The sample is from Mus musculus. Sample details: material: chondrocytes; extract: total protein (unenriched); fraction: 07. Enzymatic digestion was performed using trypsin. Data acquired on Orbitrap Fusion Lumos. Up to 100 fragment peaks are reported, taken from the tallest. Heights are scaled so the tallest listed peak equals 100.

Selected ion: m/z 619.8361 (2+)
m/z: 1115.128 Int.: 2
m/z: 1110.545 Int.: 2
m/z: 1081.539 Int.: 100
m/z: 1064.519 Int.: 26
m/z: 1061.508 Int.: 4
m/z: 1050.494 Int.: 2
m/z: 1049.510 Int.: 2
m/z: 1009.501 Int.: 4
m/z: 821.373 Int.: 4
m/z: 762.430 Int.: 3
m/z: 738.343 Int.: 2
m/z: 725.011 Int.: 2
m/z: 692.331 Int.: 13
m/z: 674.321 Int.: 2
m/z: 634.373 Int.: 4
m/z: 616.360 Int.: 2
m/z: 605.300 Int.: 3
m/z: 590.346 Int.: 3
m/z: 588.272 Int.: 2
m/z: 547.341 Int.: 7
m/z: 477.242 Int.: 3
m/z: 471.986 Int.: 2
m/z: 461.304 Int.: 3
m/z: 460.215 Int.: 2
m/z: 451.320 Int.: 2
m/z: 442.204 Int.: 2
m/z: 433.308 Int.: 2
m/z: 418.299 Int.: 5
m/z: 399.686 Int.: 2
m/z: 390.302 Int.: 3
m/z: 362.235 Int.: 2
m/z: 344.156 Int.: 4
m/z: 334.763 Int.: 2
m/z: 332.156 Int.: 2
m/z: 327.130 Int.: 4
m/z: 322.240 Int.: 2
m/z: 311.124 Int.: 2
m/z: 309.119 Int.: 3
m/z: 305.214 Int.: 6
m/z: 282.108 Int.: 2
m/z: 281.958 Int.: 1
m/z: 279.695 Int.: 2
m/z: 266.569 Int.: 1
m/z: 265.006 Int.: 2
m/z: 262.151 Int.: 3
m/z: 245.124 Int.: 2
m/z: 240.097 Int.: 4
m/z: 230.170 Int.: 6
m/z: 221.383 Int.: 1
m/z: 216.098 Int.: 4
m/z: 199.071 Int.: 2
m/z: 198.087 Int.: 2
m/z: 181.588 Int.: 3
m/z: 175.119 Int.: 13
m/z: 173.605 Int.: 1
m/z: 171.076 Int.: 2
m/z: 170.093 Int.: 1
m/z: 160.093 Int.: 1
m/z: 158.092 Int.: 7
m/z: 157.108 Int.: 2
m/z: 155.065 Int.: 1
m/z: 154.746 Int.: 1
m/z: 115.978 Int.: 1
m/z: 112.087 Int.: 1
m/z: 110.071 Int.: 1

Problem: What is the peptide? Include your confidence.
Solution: {"(+304.21)-LESQQSSR": "99%"}

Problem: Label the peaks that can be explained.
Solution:
- 112.087: imm R-NH3
- 157.108: y(1)-H2O
- 158.092: y(1)-NH3
- 175.119: y(1)
- 245.124: y(2)-NH3
- 262.151: y(2)
- 305.214: tag ion
- 332.156: y(3)-NH3
- 344.156: int. SQQ
- 390.302: a(1)
- 418.299: b(1)
- 460.215: y(4)-NH3
- 477.242: y(4)
- 547.341: b(2)
- 588.272: y(5)-NH3
- 605.300: y(5)
- 616.360: b(3)-H2O
- 634.373: b(3)
- 674.321: y(6)-H2O
- 692.331: y(6)
- 762.430: b(4)
- 821.373: y(7)

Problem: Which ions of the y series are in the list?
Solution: y1, y2, y4, y5, y6 and y7.